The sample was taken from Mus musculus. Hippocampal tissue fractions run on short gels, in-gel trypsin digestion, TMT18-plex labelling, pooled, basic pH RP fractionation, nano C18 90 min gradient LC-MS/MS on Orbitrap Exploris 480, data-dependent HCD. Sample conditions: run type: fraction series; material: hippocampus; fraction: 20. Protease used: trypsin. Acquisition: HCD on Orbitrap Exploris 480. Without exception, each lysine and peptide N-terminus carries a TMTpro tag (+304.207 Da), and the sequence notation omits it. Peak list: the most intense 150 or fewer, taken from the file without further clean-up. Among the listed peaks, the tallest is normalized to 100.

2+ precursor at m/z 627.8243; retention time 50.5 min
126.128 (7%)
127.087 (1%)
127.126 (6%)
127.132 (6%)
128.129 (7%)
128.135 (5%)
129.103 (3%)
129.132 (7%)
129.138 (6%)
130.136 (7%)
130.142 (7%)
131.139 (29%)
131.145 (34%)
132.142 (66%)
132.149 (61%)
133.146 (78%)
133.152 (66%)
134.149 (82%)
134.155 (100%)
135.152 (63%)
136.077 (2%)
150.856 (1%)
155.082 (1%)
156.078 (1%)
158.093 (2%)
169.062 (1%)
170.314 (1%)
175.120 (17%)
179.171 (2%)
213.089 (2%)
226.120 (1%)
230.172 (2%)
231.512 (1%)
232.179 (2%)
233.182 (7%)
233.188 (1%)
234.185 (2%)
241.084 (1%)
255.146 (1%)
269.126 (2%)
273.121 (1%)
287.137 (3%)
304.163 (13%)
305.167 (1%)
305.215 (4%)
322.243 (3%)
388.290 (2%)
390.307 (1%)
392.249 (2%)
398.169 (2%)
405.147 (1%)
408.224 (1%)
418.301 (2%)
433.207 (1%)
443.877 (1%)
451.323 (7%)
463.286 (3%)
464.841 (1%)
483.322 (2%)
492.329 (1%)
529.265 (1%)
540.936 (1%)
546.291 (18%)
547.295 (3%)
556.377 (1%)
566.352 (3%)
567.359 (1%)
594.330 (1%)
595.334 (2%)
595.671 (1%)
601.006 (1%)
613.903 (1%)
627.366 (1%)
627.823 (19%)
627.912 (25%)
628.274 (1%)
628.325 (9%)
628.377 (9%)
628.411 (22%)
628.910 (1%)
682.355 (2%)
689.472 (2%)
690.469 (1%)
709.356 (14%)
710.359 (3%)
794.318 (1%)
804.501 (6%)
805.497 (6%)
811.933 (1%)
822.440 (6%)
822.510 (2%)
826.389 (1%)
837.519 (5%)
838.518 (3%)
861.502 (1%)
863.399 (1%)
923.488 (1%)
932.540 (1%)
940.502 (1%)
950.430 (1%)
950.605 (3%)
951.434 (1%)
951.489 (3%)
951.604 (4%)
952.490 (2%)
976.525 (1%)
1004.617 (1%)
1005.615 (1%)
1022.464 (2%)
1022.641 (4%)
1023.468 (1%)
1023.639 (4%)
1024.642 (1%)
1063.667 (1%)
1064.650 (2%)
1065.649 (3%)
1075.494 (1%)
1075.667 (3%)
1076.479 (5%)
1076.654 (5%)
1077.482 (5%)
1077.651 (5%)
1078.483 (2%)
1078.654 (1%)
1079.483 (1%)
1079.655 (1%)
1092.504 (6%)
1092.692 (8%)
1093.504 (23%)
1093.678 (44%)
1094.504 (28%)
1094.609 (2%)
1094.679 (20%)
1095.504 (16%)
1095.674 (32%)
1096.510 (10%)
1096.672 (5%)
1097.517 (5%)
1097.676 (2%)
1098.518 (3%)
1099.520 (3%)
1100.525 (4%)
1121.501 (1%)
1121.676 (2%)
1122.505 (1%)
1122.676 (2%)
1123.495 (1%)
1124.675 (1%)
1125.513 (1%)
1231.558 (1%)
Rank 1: SAMDIEER
Certainty: 99%
Modifications: only the fixed ones
Monoisotopic mass: 1253.6246 Da
Precursor error: +7.5 ppm
Share of listed intensity explained: 63%
Bonds covered: 7 of 7
Taxon: Mus musculus
Stretches of unproven order: none
Fragment assignments:
- 126.128: reporter
- 127.126: reporter
- 127.132: reporter
- 128.129: reporter
- 128.135: reporter
- 129.132: reporter
- 129.138: reporter
- 130.136: reporter
- 130.142: reporter
- 131.139: reporter
- 131.145: reporter
- 132.142: reporter
- 132.149: reporter
- 133.146: reporter
- 133.152: reporter
- 134.149: reporter
- 134.155: reporter
- 135.152: reporter
- 158.093: y(1)-NH3
- 175.120: y(1)
- 287.137: y(2)-NH3
- 304.163: y(2)
- 305.167: y(2) M+1
- 305.215: cleaved tag
- 392.249: b(1)
- 433.207: y(3)
- 463.286: b(2)
- 529.265: y(4)-NH3
- 546.291: y(4)
- 547.295: y(4) M+1
- 594.330: b(3)
- 627.823: prec²⁺
- 628.325: prec²⁺ M+1
- 709.356: b(4)
- 710.359: b(4) M+1
- 822.440: b(5)
- 863.399: y(7)
- 923.488: a(6)
- 951.489: b(6)
- 952.490: b(6) M+1